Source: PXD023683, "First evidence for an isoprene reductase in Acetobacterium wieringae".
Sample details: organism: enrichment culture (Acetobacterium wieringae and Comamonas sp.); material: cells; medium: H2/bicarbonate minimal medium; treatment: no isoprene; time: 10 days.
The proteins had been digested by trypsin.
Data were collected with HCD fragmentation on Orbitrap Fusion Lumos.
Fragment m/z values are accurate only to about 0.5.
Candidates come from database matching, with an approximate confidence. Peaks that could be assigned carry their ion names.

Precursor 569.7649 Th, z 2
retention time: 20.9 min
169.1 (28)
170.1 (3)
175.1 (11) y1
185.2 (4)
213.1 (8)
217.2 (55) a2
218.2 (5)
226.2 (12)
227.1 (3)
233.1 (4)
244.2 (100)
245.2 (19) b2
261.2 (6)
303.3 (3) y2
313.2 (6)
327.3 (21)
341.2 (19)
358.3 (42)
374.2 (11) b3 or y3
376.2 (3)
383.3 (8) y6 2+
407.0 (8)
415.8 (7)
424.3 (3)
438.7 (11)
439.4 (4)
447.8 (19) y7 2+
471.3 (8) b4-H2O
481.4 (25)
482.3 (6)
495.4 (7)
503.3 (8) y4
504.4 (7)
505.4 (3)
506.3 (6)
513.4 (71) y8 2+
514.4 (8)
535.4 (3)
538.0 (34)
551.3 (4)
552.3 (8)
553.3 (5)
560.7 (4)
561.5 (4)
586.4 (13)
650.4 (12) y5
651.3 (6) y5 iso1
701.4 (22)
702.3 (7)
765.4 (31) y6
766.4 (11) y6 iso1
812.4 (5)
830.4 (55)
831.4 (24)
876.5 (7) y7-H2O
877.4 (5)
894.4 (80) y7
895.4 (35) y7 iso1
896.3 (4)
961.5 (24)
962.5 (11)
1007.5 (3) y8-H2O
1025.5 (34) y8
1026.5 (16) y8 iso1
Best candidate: IMEDM(+15.99)EAKR
Match confidence: 99%
Mods: oxidation on M5; Formula: C45H79N13O17S2; Bonds covered: 7 of 8; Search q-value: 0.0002; Neutral mass: 1137.515 Da; Order taken from the database: E6-A7